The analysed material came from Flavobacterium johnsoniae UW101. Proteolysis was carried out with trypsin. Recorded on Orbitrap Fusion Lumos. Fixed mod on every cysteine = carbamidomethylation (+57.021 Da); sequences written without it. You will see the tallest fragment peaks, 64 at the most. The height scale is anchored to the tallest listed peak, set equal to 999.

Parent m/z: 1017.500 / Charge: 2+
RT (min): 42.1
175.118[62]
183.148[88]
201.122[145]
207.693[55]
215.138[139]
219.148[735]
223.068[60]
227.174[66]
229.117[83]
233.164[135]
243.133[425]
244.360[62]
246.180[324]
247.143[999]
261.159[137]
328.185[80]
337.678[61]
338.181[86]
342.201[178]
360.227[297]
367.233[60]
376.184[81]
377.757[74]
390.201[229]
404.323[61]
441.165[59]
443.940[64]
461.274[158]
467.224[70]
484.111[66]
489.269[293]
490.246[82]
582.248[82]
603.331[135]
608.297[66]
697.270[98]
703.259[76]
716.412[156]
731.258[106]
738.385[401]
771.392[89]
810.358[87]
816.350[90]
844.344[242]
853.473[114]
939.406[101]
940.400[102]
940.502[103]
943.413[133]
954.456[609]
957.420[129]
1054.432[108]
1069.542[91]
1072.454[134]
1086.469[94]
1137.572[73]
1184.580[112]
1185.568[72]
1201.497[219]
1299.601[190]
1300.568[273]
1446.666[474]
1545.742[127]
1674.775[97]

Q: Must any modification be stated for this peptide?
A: No modifications to list.

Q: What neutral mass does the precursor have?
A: 2032.985 Da [(m/z − 1.00728) × 2].

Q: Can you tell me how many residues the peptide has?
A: Residue count: 17.

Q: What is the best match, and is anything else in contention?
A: VFIEVFDDESHLLEDVK (99%)

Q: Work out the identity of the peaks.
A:
  201.122 EV-CO internal
  215.138 IE-CO internal
  219.148 a2
  227.174 LL internal
  229.117 EV internal
  233.164 FI-CO internal
  243.133 IE internal
  246.180 y2
  247.143 b2
  261.159 FI internal
  338.181 SHL internal
  342.201 IEV internal
  360.227 b3
  376.184 EVF internal
  390.201 FIE internal
  461.274 a4
  467.224 ESHL internal
  489.269 b4
  490.246 y4
  603.331 y5
  716.412 y6
  853.473 y7
  940.502 y8
  1069.542 y9
  1184.580 y10
  1299.601 y11
  1300.568 b11-H2O
  1446.666 y12
  1545.742 y13
  1674.775 y14